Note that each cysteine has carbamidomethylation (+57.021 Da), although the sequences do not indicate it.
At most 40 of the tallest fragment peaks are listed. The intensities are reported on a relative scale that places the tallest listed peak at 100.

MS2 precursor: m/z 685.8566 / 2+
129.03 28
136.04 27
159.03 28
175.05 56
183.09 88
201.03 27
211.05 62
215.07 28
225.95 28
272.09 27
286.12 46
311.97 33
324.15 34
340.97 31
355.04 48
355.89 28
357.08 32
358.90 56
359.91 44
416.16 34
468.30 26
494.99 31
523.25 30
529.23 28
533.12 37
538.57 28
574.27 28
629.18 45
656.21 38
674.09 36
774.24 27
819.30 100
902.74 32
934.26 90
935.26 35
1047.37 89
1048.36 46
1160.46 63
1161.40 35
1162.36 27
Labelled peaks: 175.05 (y1 +R), 819.30 (y6), 934.26 (y7 +D), 1047.37 (y8 +L), 1160.46 (y9 +L), 629.18 (y10²⁺ +P), 211.05 (b2 +LP), 324.15 (b3 +L), 529.23 (y4-NH3), 183.09 (a2), 159.03 (immonium W), 935.26 (y7+i), 1048.36 (y8+i), 1161.40 (y9+i)
ID: LPLLDSWNEQR
Confidence: 99%
Modified residues: none | Error: -0.3 ppm | Intensity explained: 48% | Protein's organism: Trichodesmium erythraeum | Measured neutral mass: 1369.699 Da | Order not fixed by the main ion series: S6-Q10

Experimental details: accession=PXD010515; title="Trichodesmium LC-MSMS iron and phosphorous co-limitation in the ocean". This one is from Trichodesmium erythraeum IMS101. Sample details: strain: IMS101. Proteins were subjected to digestion with trypsin. The experiment used Orbitrap Fusion as its mass spectrometer. Fragment tolerance: 0.5 m/z.